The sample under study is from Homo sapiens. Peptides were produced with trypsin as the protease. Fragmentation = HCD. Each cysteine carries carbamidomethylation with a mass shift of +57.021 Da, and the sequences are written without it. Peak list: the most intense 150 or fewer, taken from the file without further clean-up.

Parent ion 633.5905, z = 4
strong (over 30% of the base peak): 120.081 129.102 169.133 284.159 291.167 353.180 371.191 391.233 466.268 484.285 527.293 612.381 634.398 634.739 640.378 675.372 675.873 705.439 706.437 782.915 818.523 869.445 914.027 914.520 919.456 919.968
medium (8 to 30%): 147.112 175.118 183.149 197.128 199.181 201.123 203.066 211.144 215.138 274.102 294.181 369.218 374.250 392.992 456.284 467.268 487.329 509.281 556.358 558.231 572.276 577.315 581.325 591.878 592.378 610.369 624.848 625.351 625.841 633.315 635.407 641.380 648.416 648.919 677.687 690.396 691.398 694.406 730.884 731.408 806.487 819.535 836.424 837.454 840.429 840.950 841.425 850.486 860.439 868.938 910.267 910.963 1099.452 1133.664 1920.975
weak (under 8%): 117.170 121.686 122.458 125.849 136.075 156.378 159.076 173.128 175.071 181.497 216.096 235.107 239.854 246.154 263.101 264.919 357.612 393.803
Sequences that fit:
* PVSSIPLTGDSQTDSDIIAFIKAR: 0.99
Error: +2.0 ppm
Bond coverage: 17 of 23
Residues the ladder does not order: P1-V2, I5-P6, S11-Q12, S15-I17, A19-F20
Interpreted peaks: [(175.118, "y1"), (246.154, "y2"), (374.250, "y3"), (487.329, "y4"), (705.439, "y6"), (818.523, "y7"), (1133.664, "y10"), (624.848, "y11(2+)"), (675.372, "y12(2+)"), (782.915, "y14(2+)"), (840.429, "y15(2+)"), (868.938, "y16(2+)"), (919.456, "y17(2+)"), (197.128, "b2"), (284.159, "b3"), (371.191, "b4"), (581.325, "b6"), (694.406, "b7"), (730.884, "y13-NH3(2+)"), (353.180, "b4-H2O"), (466.268, "b5-H2O"), (169.133, "a2"), (159.076, "int(TG)"), (173.128, "int(SI-CO)"), (175.071, "int(SS)"), (183.149, "int(IP-CO)"), (201.123, "int(SI)"), (203.066, "int(DS)"), (211.144, "int(IP)"), (215.138, "int(LT)"), (216.096, "int(SQ)"), (274.102, "int(TGD)"), (120.081, "imm. F"), (467.268, "b5-H2O+i"), (625.351, "y11(2+)+i"), (675.873, "y12(2+)+i"), (706.437, "y6+i"), (869.445, "y16(2+)+i")]